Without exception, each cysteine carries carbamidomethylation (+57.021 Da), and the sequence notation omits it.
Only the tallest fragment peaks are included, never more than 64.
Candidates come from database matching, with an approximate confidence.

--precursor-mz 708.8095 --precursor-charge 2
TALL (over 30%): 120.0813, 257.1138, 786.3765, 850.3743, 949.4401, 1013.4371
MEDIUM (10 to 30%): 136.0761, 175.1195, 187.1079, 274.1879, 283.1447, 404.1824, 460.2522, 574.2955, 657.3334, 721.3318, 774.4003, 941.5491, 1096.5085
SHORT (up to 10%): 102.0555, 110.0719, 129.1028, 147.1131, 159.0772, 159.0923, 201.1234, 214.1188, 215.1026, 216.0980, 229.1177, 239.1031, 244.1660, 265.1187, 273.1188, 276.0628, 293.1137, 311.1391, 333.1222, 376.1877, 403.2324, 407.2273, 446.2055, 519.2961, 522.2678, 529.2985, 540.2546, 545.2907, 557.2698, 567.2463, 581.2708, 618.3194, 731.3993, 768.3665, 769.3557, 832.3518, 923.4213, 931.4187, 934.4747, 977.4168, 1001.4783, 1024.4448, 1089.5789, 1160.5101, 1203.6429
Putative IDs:
#1 [+27.9949]-EVFYEM[+15.9949]NGEVR	0.85
#2 other	0.15
Mass error: +1.2 ppm; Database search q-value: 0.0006; Protein's organism: Sordaria macrospora
Identified fragments:
- 102.0555: imm(E)
- 120.0813: imm(F)
- 136.0761: imm(Y)
- 175.1195: y1
- 229.1177: a2
- 239.1031: b2-H2O
- 257.1138: b2
- 265.1187: internal-YE-CO
- 274.1879: y2
- 283.1447: internal-FY-CO
- 293.1137: internal-YE
- 311.1391: internal-FY
- 376.1877: a3
- 403.2324: y3
- 404.1824: b3
- 460.2522: y4
- 557.2698: y5-NH3
- 567.2463: b4
- 574.2955: y5
- 657.3334: y6-CH4SO
- 721.3318: y6
- 786.3765: y7-CH4SO
- 850.3743: y7
- 949.4401: y8-CH4SO
- 1013.4371: y8
- 1096.5085: y9-CH4SO
- 1160.5101: y9

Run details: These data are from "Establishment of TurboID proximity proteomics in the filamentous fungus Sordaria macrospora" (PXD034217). The sample originates from Sordaria macrospora. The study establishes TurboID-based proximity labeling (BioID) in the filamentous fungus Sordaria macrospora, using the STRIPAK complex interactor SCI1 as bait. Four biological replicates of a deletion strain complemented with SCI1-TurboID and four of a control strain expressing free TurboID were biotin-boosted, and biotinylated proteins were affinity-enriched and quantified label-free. The sample: material: mycelium; medium: Sordaria Westergaard's medium with 50 nM biotin and 40 mg/L arginine; time: 4 days growth; treatment: biotin boost 10 µM, 30 min; extract: biotin affinity purification (Strep-Tactin). Protease used: trypsin. Instrument | Q Exactive HF. These are deconvoluted peaks, so an ion of higher charge, the precursor included, can appear at its 1+ m/z.